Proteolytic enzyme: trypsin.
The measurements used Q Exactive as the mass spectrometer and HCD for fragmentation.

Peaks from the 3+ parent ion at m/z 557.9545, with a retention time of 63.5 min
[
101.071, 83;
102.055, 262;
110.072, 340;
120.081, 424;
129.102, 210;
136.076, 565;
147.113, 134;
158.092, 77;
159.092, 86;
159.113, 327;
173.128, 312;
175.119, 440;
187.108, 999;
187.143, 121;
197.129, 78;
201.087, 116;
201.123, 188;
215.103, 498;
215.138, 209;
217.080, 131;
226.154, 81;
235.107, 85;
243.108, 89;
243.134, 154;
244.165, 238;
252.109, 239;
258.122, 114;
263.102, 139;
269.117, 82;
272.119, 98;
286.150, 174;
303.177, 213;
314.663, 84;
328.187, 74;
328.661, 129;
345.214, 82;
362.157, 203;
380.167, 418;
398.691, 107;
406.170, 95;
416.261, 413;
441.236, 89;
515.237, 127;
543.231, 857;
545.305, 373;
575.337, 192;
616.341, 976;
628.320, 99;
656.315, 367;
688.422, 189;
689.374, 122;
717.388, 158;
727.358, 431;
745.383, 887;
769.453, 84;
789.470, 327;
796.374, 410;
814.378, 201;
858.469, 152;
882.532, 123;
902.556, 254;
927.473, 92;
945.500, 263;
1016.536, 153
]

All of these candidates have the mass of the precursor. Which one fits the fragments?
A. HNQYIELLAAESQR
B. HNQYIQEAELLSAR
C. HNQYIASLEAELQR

Answer: C (HNQYIASLEAELQR). Looking at matched b and y ions, we get 9 for A, 8 for B and 18 for C.

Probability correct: 99%
Peaks accounted for:
101.071,immonium Q
102.055,immonium E
110.072,immonium H
136.076,immonium Y
158.092,y1-NH3
173.128,SL-CO internal
175.119,y1
201.087,EA internal
201.123,SL internal
215.138,LE-CO internal
243.108,NQ internal
243.134,LE internal
252.109,b2
272.119,b4²⁺
286.150,y2-NH3
303.177,y2
328.661,b5²⁺
362.157,b3-H2O
380.167,b3
398.691,b7-H2O²⁺
406.170,NQY internal
416.261,y3
515.237,a4
543.231,b4
545.305,y4
616.341,y5
628.320,a5
656.315,b5
727.358,b6
745.383,y6
796.374,b7-H2O
814.378,b7
858.469,y7
927.473,b8
945.500,y8
1016.536,y9